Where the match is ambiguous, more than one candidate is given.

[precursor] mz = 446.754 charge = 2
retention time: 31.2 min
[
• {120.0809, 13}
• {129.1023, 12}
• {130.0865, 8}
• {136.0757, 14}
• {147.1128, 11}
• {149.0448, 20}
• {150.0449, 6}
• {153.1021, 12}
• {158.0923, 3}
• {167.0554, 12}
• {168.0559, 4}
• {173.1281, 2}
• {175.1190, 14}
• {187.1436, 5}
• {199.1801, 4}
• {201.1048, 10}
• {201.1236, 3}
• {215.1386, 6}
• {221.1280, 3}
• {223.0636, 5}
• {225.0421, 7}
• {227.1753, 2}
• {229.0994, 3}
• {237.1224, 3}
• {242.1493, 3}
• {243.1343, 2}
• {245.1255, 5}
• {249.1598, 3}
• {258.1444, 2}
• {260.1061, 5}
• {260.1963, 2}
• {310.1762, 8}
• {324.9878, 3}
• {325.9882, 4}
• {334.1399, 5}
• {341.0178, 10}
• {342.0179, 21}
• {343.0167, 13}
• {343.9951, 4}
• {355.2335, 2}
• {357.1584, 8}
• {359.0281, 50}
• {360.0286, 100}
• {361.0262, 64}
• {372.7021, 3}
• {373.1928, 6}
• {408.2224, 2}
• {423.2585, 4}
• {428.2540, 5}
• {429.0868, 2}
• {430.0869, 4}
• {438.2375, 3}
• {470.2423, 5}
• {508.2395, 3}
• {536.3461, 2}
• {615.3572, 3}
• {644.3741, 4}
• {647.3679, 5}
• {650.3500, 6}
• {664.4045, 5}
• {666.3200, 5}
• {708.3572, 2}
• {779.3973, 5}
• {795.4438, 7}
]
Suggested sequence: PMQILYK (confidence 90%)
Mods: none; Formula: C42H69N9O10S; Intensity explained: 18%
Marked peaks:
[
• {120.0809, 13} "unknown"
• {129.1023, 12} "y1-H2O+"
• {130.0865, 8} "y1-NH3+"
• {136.0757, 14} "Y immonium"
• {147.1128, 11} "y1+"
• {149.0448, 20} "unknown"
• {150.0449, 6} "unknown"
• {153.1021, 12} "unknown"
• {158.0923, 3} "unknown"
• {167.0554, 12} "unknown"
• {168.0559, 4} "unknown"
• {173.1281, 2} "unknown"
• {175.1190, 14} "unknown"
• {187.1436, 5} "unknown"
• {199.1801, 4} "unknown"
• {201.1048, 10} "a2+"
• {201.1236, 3} "unknown"
• {215.1386, 6} "unknown"
• {221.1280, 3} "unknown"
• {223.0636, 5} "unknown"
• {225.0421, 7} "unknown"
• {227.1753, 2} "unknown"
• {229.0994, 3} "b2+"
• {237.1224, 3} "unknown"
• {242.1493, 3} "unknown"
• {243.1343, 2} "unknown"
• {245.1255, 5} "unknown"
• {249.1598, 3} "unknown"
• {258.1444, 2} "unknown"
• {260.1061, 5} "unknown"
• {260.1963, 2} "unknown"
• {310.1762, 8} "y2+"
• {324.9878, 3} "unknown"
• {325.9882, 4} "unknown"
• {334.1399, 5} "unknown"
• {341.0178, 10} "unknown"
• {342.0179, 21} "unknown"
• {343.0167, 13} "unknown"
• {343.9951, 4} "unknown"
• {355.2335, 2} "unknown"
• {357.1584, 8} "b3+"
• {359.0281, 50} "unknown"
• {360.0286, 100} "unknown"
• {361.0262, 64} "unknown"
• {372.7021, 3} "unknown"
• {373.1928, 6} "unknown"
• {408.2224, 2} "unknown"
• {423.2585, 4} "y3+"
• {428.2540, 5} "unknown"
• {429.0868, 2} "unknown"
• {430.0869, 4} "unknown"
• {438.2375, 3} "precursor-NH3++"
• {470.2423, 5} "b4+"
• {508.2395, 3} "unknown"
• {536.3461, 2} "y4+"
• {615.3572, 3} "unknown"
• {644.3741, 4} "unknown"
• {647.3679, 5} "y5-NH3+"
• {650.3500, 6} "unknown"
• {664.4045, 5} "y5+"
• {666.3200, 5} "unknown"
• {708.3572, 2} "unknown"
• {779.3973, 5} "unknown"
• {795.4438, 7} "y6+"
]

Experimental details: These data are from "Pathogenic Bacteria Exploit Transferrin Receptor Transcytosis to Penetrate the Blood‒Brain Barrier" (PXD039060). The sample was sourced from Homo sapiens. Recorded for this sample: strain: HBMEC (human brain microvascular endothelial cells). Protein cleavage by trypsin. MS2 spectra: HCD, acquired on Q Exactive HF.